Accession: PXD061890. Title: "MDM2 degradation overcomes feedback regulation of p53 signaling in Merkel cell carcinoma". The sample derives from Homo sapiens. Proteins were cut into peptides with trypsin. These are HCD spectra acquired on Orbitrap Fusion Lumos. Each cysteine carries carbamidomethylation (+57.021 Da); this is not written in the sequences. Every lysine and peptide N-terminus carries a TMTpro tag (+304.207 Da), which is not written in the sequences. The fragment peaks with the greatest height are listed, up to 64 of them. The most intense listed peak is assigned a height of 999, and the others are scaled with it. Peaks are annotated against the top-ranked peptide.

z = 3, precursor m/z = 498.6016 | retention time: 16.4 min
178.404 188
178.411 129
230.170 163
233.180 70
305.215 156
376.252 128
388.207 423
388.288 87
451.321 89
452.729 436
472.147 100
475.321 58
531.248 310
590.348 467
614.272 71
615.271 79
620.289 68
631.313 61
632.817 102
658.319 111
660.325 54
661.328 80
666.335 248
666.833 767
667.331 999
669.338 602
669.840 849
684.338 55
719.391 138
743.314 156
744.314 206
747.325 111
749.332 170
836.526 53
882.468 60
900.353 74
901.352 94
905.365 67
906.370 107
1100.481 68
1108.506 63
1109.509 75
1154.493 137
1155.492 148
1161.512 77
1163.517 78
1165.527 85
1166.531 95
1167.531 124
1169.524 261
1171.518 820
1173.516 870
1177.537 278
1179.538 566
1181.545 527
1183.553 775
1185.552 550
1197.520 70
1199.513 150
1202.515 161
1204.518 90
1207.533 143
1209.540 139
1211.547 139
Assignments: -
Proposed peptide: unidentified
Observed mass: 1492.783 Da